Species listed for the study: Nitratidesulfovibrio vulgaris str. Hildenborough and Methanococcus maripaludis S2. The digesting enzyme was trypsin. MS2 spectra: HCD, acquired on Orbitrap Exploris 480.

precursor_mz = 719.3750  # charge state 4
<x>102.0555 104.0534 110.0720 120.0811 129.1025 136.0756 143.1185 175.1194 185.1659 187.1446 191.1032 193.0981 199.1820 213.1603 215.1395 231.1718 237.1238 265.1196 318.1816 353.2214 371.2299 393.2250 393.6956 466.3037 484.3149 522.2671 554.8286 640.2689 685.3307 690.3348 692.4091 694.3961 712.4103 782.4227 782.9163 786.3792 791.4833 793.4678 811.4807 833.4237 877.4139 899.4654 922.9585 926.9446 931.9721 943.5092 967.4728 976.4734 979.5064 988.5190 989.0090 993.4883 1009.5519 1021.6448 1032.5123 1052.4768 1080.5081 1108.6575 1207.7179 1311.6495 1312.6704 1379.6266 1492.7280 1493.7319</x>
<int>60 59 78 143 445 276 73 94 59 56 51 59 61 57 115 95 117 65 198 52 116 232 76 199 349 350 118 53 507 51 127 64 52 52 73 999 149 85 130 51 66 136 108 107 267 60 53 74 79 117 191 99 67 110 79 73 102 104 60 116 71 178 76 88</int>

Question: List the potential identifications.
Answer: ELKIPMVINTDTHAPSDLITYEFAR - very strong

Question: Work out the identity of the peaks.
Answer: y6 = 786.3792 | y5 = 685.3307 | y4 = 522.2671 | b4 = 484.3149 | Y immonium = 136.0756 | b17 2+ = 931.9721 | y3 = 393.2250 | b4-H2O = 466.3037 | F immonium = 120.0811 | y7 = 899.4654 | b7 = 811.4807 | b18 2+ = 988.5190 | internal TY-CO = 237.1238 | b3 = 371.2299 | y11 = 1311.6495 | a2 = 215.1395 | b17-H2O 2+ = 922.9585 | y1 = 175.1194 | b7-H2O = 793.4678 | y18 2+ = 1032.5123 | b18-H2O 2+ = 979.5064 | H immonium = 110.0720 | y6 2+ = 393.6956 | internal TY = 265.1196 | b6-H2O = 694.3961 | a1 = 102.0555 | internal VI-CO = 185.1659 | M immonium = 104.0534 | internal VI = 213.1603 | b6 = 712.4103 | b3-H2O = 353.2214 | b14 2+ = 782.4227

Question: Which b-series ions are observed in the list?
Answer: b3, b4, b6, b7, b14, b17 and b18.

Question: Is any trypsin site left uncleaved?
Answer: 1 (after K3).